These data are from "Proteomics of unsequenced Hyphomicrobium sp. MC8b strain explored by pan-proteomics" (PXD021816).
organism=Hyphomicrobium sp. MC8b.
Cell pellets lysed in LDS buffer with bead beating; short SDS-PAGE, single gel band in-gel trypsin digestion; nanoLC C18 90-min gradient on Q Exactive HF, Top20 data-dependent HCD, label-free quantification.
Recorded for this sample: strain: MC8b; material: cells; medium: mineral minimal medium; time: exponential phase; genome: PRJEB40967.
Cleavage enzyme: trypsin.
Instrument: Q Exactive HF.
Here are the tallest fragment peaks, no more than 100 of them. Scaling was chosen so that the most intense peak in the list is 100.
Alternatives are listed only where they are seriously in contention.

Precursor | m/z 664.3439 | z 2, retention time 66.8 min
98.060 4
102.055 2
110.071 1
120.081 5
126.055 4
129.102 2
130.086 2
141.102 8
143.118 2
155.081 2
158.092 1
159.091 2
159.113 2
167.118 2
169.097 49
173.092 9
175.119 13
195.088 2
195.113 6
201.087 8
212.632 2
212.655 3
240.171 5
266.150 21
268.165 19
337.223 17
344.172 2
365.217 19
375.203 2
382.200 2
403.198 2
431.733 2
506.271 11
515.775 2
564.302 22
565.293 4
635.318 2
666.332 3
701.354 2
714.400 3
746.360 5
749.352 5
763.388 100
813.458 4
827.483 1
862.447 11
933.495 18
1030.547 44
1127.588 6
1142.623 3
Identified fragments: 102.055 (E immonium), 120.081 (F immonium), 141.102 (int(PA-28)), 158.092 (y1-17), 159.091 (W immonium), 167.118 (int(PP-28)), 169.097 (int(PA)), 173.092 (a2), 175.119 (y1), 195.113 (int(PP)), 201.087 (b2), 266.150 (int(PPA)), 268.165 (int(PAV)), 344.172 (y2-17), 365.217 (int(PPAV)), 382.200 (y6^2), 403.198 (int(PTGF)), 431.733 (y7^2), 515.775 (y9^2), 564.302 (y10^2), 565.293 (b6), 666.332 (y5), 746.360 (y6-17), 763.388 (b8), 862.447 (y7), 933.495 (y8), 1030.547 (y9), 1127.588 (y10)
Leading candidate: AEPPAVPTGFWR
Estimated confidence: near certain
Could also be: none close
Modifications: none | Molecular formula: C63H90N16O16 | Calculated monoisotopic mass: 1326.6721 Da | Mass error: +0.9 ppm | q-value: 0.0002 | Precursor neutral mass: 1326.673 Da